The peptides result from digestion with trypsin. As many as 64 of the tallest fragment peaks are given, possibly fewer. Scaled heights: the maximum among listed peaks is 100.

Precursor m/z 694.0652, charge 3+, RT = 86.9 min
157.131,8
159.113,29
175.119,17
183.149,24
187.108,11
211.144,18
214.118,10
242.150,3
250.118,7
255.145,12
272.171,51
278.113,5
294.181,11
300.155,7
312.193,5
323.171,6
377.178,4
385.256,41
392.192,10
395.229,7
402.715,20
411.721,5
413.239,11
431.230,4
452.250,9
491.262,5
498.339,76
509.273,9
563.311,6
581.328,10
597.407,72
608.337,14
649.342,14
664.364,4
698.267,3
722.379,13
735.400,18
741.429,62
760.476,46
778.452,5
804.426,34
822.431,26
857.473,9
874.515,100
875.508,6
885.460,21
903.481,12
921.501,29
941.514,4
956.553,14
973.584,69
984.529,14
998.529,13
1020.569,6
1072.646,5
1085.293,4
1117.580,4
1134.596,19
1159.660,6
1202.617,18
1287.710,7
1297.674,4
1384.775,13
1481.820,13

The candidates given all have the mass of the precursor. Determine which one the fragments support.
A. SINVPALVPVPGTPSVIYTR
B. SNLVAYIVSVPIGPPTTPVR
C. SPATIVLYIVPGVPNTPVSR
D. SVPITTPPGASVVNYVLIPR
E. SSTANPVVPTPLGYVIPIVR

D fits best.

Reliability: secure, 99%
Fragment matches: y7+ at 874.52, y4+ at 498.34, y5+ at 597.41, y8+ at 973.58, y14++ at 741.43, y2+ at 272.17, y6+ at 760.48, y3+ at 385.26, a2+ at 159.11, b10+ at 921.50, internal PI-CO at 183.15, internal PI at 211.14, y1+ at 175.12, y8-NH3+ at 956.55, y13+ at 1384.78, b10-H2O+ at 903.48, y2-NH3+ at 255.15, internal PIT-H2O at 294.18, internal PITT at 413.24, b2+ at 187.11, b6-H2O+ at 581.33, internal VN at 214.12, internal PPGASV at 509.27, internal NY-CO at 250.12, internal TTP at 300.16, internal PPGA at 323.17, y9+ at 1072.65, internal PIT at 312.19, internal NY at 278.11
Probable co-eluting peptide: AIGFGYFETLIR (2+), giving b3+ at 242.15, y7+ at 941.51, y8+ at 998.53, y10+ at 1202.62